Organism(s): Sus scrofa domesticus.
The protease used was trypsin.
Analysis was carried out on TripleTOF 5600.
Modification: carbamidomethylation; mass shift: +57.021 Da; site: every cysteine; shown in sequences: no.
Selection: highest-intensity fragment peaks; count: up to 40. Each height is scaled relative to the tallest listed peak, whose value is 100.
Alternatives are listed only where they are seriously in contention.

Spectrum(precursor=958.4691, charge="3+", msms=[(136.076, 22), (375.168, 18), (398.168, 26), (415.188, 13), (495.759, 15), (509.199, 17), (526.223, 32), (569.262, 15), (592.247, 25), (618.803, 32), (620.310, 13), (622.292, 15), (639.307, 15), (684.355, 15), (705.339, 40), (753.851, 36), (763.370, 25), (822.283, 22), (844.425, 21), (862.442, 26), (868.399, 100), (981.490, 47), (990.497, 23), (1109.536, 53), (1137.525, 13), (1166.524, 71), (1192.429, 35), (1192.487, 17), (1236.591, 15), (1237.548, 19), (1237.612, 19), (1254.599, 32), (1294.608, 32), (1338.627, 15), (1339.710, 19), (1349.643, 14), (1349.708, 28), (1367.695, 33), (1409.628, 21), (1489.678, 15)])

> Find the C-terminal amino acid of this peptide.
Arginine (R).

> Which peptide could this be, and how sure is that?
VPANEHTIQYTLPDGQQIYLCQER
Estimated probability: 99%

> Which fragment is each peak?
136.076 = imm. Y, 398.168 = internal-PDGQ, 415.188 = y_3-NH3, 495.759 = b_9^2, 526.223 = internal-PDGQQ, 592.247 = y_4, 618.803 = b_11-H2O^2, 639.307 = y_10-NH3^2, 684.355 = b_12^2, 705.339 = y_5, 753.851 = y_12^2, 844.425 = b_8-H2O, 862.442 = b_8, 868.399 = y_6, 981.490 = y_7, 990.497 = b_9, 1109.536 = y_8, 1236.591 = b_11-H2O, 1237.612 = y_9, 1254.599 = b_11, 1294.608 = y_10, 1349.708 = b_12-H2O, 1367.695 = b_12, 1409.628 = y_11, 1489.678 = y_12-NH3